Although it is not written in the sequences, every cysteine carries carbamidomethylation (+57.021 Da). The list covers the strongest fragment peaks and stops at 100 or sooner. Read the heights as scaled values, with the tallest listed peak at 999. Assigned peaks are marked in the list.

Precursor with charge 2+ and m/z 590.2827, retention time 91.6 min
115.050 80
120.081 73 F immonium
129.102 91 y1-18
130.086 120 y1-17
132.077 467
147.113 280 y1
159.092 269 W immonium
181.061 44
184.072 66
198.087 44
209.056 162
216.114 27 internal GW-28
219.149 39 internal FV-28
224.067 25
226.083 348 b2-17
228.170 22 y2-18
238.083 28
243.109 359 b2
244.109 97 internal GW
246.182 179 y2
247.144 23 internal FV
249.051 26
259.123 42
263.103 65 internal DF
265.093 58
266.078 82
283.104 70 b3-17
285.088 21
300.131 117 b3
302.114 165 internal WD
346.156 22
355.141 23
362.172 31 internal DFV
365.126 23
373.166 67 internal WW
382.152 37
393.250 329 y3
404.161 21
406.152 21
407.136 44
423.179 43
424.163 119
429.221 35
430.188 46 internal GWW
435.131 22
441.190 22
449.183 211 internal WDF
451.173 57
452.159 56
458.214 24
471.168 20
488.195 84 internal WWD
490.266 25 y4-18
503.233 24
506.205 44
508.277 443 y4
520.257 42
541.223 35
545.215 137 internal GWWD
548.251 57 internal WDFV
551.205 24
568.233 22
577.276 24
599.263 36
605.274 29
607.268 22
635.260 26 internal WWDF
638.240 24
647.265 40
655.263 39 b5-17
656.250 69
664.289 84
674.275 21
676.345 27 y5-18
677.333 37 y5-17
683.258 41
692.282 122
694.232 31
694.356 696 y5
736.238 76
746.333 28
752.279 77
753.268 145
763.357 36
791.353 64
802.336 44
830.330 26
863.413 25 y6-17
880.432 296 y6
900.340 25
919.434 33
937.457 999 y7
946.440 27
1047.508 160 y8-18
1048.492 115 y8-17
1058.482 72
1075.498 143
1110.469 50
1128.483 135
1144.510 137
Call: NQGWWDFVK - 99%
Modifications: none
Chemical formula: C57H74N14O14
Mass error: -0.0 ppm
Share of listed intensity explained: 63%
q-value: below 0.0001
Observed mass: 1178.551 Da
Order not fixed by the main ion series: N1-Q2

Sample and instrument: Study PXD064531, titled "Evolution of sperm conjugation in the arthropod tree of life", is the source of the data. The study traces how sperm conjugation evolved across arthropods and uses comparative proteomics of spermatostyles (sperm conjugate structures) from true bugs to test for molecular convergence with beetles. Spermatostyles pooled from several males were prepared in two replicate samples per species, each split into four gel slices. The sample: organism: Cuerna striata; material: spermatostyles (pooled from several males); extract: SDS-PAGE gel slice, in-gel tryptic digest; fraction: gel slice 2. Enzyme used for proteolysis: trypsin. The data come from Orbitrap Fusion Lumos.